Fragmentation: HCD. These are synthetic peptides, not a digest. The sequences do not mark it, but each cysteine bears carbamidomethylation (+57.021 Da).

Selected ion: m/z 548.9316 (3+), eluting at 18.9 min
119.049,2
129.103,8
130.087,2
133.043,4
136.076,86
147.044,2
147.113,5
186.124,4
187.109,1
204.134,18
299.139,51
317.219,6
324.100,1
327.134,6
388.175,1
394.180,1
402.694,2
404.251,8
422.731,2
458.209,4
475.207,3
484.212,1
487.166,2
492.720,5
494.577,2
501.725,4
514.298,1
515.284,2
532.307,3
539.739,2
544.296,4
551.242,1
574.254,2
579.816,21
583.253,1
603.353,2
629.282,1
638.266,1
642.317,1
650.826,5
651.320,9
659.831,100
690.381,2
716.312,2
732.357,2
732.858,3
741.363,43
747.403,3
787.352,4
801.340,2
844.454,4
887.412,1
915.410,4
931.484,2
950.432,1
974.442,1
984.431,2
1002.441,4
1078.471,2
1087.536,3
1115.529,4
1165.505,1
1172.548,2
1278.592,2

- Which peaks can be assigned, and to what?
  y1-H2O = 129.103 | y1-NH3 = 130.087 | imm. C(cam) = 133.043 | imm. Y = 136.076 | y1 = 147.113 | y2-H2O = 186.124 | y2-NH3 = 187.109 | y2 = 204.134 | a2 = 299.139 | y3 = 317.219 | internal-YC = 324.100 | b2 = 327.134 | internal-CAR = 388.175 | y4 = 404.251 | y9 2+ = 422.731 | internal-CARS = 475.207 | b3 = 487.166 | y14 3+ = 494.577 | y5-H2O = 514.298 | y5-NH3 = 515.284 | y5 = 532.307 | y11 2+ = 544.296 | internal-YCAR = 551.242 | y12 2+ = 579.816 | y6 = 603.353 | y13-H2O 2+ = 650.826 | y13-NH3 2+ = 651.320 | y13 2+ = 659.831 | y7 = 690.381 | y14-H2O 2+ = 732.357 | y14-H2O 2+ isotope = 732.858 | y14 2+ = 741.363 | y8 = 747.403 | b6 = 801.340 | y9 = 844.454 | y10 = 931.484

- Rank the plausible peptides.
  1) YYCARSPGSAQSLGK (prob. 0.99)